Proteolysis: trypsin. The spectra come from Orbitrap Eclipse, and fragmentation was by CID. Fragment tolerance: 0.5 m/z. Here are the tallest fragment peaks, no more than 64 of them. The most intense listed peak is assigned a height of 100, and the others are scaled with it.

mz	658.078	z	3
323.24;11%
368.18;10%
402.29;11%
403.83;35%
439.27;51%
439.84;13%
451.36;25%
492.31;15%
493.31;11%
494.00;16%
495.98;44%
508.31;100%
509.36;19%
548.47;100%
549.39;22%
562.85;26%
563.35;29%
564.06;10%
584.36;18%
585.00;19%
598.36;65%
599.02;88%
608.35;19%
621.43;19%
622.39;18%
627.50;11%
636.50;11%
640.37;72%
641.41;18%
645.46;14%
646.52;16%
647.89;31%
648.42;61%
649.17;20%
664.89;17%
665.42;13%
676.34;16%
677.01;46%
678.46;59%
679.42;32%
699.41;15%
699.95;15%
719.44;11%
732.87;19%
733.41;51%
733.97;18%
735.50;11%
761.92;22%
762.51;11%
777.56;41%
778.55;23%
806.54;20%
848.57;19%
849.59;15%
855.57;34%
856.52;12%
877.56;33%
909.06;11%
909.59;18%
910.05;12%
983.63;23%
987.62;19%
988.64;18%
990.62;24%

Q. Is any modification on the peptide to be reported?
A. Yes. To report: a TMTpro tag on the N-terminus and a TMTpro tag on K15.

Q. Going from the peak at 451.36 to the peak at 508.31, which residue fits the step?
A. The peaks are 56.95 apart, matching glycine (G) with residue mass 57.02.

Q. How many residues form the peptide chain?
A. Residue count: 15.

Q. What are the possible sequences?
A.
  (+304.21)-TAALAALAHAVGLGK(+304.21) - 99%

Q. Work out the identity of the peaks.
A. 451.36 [y1+] | 508.31 [y2+] | 509.36 [y2+ isotope] | 548.47 [b3+] | 549.39 [b3+ isotope] | 562.85 [b9++] | 598.36 [b10++] | 621.43 [y3+] | 647.89 [b11++] | 676.34 [b12++] | 678.46 [y4+] | 679.42 [y4+ isotope] | 733.41 [b13++] | 777.56 [y5+] | 778.55 [y5+ isotope] | 848.57 [y6+] | 987.62 [b8+]

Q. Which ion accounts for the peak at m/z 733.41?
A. At m/z 733.41 the ion is b13++, which denotes the first 13 residues (TAALAALAHAVGL), charge 2+.

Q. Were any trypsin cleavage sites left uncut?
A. Missed cleavages: none.

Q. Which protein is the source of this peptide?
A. GPP34 family phosphoprotein (KY5_3490, A0A291QAC1), residues 154 to 168 (not unique: other genes encoding it, 1).